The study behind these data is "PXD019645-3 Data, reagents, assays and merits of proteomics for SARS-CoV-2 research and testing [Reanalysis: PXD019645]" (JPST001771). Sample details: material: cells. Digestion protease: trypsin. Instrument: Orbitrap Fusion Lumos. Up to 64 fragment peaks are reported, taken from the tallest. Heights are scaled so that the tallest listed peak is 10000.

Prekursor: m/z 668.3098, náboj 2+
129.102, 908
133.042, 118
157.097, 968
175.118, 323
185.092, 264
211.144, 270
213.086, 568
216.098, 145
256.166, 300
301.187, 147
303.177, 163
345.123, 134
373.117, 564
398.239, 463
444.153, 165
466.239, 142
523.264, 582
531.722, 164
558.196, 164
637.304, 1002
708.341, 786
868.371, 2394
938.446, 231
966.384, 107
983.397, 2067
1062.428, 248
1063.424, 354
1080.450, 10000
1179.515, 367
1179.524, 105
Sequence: GVVPDC[Carbamidomethyl]ANGYQR [high]
Modifications: carbamidomethylation on C6 | Molecular formula: C55H86N18O19S | Calculated monoisotopic mass: 1334.6037 Da | Precursor mass error: +1.0 ppm | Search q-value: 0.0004 | Stretches of unproven order: G1-V2
Peak identities: 175.118 y1 | 303.177 y2 | 466.239 y3 | 523.264 y4 | 637.304 y5 | 708.341 y6 | 868.371 y7 | 983.397 y8 | 1080.450 y9 | 1179.524 y10 | 157.097 b2 | 256.166 b3 | 1063.424 y9-NH3 | 531.722 y9-H2O²⁺ | 129.102 a2 | 185.092 PD-CO internal | 213.086 PD internal | 373.117 PDC[Carbamidomethyl] internal | 444.153 PDC[Carbamidomethyl]A internal | 558.196 PDC[Carbamidomethyl]AN internal | 133.042 imm(C(cam))